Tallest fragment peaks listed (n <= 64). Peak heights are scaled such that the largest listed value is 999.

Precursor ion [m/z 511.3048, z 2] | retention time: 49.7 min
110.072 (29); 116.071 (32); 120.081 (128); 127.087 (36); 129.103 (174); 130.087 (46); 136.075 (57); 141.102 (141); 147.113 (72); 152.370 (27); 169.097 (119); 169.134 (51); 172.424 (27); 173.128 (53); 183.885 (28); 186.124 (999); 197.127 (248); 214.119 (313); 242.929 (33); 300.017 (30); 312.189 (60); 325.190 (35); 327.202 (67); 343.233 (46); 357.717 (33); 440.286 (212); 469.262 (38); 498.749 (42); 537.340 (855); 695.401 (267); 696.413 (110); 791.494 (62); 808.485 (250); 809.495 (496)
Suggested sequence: NVLGTPPPVK (prob. 0.99)
PTMs: none
Formula: C47H80N12O13
Calculated mass: 1020.5968 Da
Explained intensity: 69%
Bonds covered: 6 of 9
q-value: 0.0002
Protein: GH13213p (Rsph3, Q9VRY7)
Organism: Drosophila melanogaster
Order taken from the database: N1-V2, G4-T5, P8-V9
Matched peaks: {"147.113": "y1 +K", "343.233": "y3 +PV", "440.286": "y4 +P", "537.340": "y5 +P", "695.401": "y7 +GT", "808.485": "y8 +L", "214.119": "b2 +NV", "327.202": "b3 +L", "129.103": "y1-H2O", "130.087": "y1-NH3", "186.124": "a2", "169.134": "int(PV-CO)", "197.127": "int(PV)"}

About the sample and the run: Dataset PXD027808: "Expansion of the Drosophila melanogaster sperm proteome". Source species: Drosophila melanogaster. Sample conditions: strain: w1118; material: sperm from seminal vesicles; time: 7 days old; medium: cornmeal medium. Digestion of the proteins employed trypsin. The instrument in this experiment was Q Exactive.